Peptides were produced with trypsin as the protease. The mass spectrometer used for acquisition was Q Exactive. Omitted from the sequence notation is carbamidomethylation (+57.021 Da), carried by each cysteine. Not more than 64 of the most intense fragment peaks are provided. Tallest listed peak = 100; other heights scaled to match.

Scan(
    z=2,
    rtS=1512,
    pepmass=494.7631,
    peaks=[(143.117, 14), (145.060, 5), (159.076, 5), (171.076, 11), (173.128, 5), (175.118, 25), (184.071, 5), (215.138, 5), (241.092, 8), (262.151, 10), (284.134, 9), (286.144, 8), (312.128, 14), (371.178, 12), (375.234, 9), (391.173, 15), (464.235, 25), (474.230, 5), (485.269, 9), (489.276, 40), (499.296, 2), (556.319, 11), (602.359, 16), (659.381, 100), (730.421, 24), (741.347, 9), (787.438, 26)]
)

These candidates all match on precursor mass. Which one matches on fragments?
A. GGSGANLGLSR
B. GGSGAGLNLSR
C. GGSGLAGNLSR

Candidate B. b and y ions with a match: 6 for A, 8 for B and 6 for C.

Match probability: 99%
Fragment assignments: internal-GS 145.060, y1 175.118, b3-H2O 184.071, b4-H2O 241.092, y2 262.151, b5-H2O 312.128, y3 375.234, y4 489.276, y5 602.359, y6 659.381, y7 730.421, y8 787.438